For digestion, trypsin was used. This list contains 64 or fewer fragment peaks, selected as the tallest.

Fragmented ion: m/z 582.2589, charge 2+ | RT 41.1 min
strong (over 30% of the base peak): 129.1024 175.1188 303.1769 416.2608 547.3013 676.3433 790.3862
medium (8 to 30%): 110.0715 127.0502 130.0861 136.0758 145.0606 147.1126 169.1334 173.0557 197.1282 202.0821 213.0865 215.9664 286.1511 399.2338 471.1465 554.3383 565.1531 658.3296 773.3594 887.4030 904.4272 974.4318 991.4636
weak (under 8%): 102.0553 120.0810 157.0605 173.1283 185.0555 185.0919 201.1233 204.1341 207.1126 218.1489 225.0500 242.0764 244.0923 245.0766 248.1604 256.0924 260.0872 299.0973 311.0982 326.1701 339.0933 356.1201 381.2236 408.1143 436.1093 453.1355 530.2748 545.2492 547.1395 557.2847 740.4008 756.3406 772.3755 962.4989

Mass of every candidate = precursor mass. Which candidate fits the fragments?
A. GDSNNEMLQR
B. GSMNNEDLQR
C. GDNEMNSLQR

It is A, GDSNNEMLQR. Matching b and y ions: 10 for A, 4 for B and 5 for C.

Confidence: 0.99
Fragment annotation: {"y1": 175.1188, "y2": 303.1769, "y3": 416.2608, "y4": 547.3013, "y5": 676.3433, "y6": 790.3862, "y7": 904.4272, "y8": 991.4636, "b2": 173.0557, "b3": 260.0872, "y2-NH3": 286.1511, "y3-NH3": 399.2338, "y4-NH3": 530.2748, "y5-H2O": 658.3296, "y6-H2O": 772.3755, "y6-NH3": 773.3594, "y7-NH3": 887.4030, "y8-NH3": 974.4318, "b3-H2O": 242.0764, "b4-H2O": 356.1201, "b5-NH3": 471.1465, "a2": 145.0606, "int. SN": 202.0821, "int. NE": 244.0923, "imm. E": 102.0553}